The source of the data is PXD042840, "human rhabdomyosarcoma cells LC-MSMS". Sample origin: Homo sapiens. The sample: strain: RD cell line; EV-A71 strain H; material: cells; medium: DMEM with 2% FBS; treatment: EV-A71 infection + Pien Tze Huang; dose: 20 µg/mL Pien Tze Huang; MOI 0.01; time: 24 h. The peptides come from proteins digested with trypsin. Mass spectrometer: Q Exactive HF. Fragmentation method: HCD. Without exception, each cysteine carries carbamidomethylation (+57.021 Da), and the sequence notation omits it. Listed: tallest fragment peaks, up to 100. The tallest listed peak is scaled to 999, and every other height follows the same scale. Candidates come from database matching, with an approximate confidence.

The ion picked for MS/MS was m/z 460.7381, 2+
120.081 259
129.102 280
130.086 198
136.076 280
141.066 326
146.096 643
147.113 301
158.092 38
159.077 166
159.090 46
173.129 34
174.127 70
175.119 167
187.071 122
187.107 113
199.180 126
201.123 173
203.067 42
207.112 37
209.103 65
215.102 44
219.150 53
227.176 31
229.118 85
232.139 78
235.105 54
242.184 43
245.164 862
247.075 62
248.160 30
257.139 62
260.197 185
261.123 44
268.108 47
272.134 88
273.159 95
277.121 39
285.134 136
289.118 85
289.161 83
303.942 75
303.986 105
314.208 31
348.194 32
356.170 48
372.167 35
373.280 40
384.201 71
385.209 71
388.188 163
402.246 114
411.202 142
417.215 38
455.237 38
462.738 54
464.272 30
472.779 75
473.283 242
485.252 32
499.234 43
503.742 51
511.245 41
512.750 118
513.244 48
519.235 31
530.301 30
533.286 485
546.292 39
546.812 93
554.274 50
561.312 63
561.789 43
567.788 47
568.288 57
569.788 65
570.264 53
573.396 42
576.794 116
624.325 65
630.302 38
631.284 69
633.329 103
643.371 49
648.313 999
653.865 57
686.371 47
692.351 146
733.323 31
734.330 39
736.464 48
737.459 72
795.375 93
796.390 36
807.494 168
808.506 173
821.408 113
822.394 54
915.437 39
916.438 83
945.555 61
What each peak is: {"y1+ +R": 175.12, "y2+ +N": 289.16, "y3+ +L": 402.25, "y4+ +M": 533.29, "y5+ +D": 648.31, "y6+ +F": 795.38, "b2+ +[Delta:H(2)C(2)]-VF": 273.16, "b3+ +D": 388.19, "b4+ +M": 519.24, "y1-NH3+": 158.09, "y2-NH3+": 272.13, "y5-H2O+": 630.30, "y5-NH3+": 631.28, "a2+": 245.16, "immonium F": 120.08}
Peptide: [Delta:H(2)C(2)]-VFDMLNR, leaning
Precursor neutral mass: 919.462 Da